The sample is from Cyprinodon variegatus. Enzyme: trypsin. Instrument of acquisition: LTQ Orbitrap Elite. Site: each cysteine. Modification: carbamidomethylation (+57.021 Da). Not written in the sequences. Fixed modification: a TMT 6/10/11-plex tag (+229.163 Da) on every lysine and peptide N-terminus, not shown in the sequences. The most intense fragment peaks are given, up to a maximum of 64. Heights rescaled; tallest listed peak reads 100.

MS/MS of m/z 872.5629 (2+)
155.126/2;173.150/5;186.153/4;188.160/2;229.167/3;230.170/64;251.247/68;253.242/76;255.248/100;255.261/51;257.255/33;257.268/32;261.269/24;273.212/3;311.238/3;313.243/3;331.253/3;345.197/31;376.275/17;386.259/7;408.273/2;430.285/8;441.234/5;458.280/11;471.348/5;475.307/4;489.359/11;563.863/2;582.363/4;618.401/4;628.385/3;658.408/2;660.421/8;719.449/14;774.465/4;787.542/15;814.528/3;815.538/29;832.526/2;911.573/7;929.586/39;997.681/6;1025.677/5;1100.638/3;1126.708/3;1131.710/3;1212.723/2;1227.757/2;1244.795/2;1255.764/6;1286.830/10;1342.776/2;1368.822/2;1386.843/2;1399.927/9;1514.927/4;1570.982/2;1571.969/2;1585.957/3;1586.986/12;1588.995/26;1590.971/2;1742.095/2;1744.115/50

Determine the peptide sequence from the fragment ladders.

The precursor at m/z 872.5629 with charge 2+ has a neutral mass of 1743.111 Da.

y ions read from the C-terminal end; the starting point is water plus a proton (19.018):
y1 376.275: +357.257 = K(+229.16)
y2 489.359: +113.084 = L/I
y3 618.401: +129.042 = E
y4 719.449: +101.048 = T
y5 832.526: +113.077 = L/I
y6 929.586: +97.060 = P
y8 1399.927: +470.341 = perhaps K(+229.16) + L/I (order unknown)
Remaining mass between the last y ion and MH+: 344.19 = D with the terminal +229.16

The b series is read from the N-terminus and starts from a proton (1.007):
b1 345.197: +344.190 = D with the terminal +229.16
b2 458.280: +113.083 = L/I
b3 815.538: +357.258 = K(+229.16)
b5 1025.677: +210.139 = perhaps L/I + P (order unknown)
b7 1255.764: +230.087 = perhaps E + T (order unknown)
Whole peptide (MH+, less water) minus the last b ion: 470.34 = perhaps K(+229.16) + L/I (order unknown)

Peptide match DIKPITEIK; calc. mass 1743.111 Da. Caveat: nothing in these steps tells L from I.

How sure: 99%
Labelled peaks:
y1 376.275
y2 489.359
y3 618.401
y4 719.449
y5 832.526
y6 929.586
y8 1399.927
b1 345.197
b2 458.280
b3 815.538
b5 1025.677
b6++ 563.863
b7 1255.764
b7++ 628.385
y2-H2O 471.348
y5-H2O 814.528
y6-H2O 911.573
a2 430.285
a3 787.542
a5 997.681
precursor 1744.115
int(PITE) 441.234
cleaved tag 230.170